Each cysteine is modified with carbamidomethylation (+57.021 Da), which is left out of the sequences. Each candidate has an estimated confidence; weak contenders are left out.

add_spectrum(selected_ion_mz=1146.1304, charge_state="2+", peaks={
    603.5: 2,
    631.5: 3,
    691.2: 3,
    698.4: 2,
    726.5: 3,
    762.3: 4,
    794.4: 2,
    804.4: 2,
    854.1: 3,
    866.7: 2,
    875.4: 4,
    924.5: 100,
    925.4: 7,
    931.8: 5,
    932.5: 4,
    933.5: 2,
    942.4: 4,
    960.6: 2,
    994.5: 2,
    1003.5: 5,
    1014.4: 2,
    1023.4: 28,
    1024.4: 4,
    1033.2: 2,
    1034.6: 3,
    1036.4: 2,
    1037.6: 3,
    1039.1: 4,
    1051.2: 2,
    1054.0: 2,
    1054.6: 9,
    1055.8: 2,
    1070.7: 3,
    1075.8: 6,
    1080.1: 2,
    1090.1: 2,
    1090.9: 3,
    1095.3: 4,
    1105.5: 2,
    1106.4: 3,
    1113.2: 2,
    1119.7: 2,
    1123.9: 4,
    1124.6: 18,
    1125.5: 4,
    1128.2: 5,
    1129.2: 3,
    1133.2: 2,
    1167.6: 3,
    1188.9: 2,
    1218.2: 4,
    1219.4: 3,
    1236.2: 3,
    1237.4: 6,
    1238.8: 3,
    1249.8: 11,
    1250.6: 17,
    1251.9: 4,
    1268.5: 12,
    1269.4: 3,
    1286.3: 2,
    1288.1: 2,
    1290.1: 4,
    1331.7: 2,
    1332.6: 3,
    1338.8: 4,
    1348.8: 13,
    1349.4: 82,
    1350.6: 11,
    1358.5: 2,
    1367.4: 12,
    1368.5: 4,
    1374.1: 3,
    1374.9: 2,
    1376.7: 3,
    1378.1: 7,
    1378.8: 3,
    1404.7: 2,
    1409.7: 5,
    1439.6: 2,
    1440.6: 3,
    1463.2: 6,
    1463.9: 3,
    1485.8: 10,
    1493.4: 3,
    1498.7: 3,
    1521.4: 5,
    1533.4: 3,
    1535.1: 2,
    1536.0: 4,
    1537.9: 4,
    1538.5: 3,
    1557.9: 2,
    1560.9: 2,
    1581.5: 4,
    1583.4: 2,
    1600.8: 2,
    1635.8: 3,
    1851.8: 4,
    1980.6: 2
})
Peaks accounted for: {"y7": 924.5, "b13-H2O": 1349.4, "y8": 1023.4, "y9": 1124.6, "b12-H2O": 1250.6, "b12": 1268.5, "b13": 1367.4, "b10": 1054.6, "y7 iso1": 925.4, "b13 iso1": 1368.5, "y9 iso1": 1125.5, "y8 iso1": 1024.4, "b11": 1167.6, "y11-H2O": 1332.6, "b12 iso1": 1269.4, "b8-H2O": 794.4, "y5": 698.4, "b10-H2O": 1036.4}
Rank 1: VNVSELAVELLTVPEYLQFK (90%)
Mods: none; Elemental formula: C107H171N23O32; Monoisotopic mass: 2290.2461 Da; Backbone bonds with an ion: 5 of 19; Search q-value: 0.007; Protein match: Sucrose synthase 1 (SUS1, P31924); Protein's organism: Oryza sativa; Residues the ladder does not order: V1-L10, P14-E15, Y16-K20

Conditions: The material is from Oryza sativa. Experimental condition: material: undifferentiated cultured cells; extract: tryptic digest. The proteins were cleaved with trypsin. Analysis was carried out on LTQ Orbitrap. Fragment masses are of low resolution, good to about 0.5 m/z.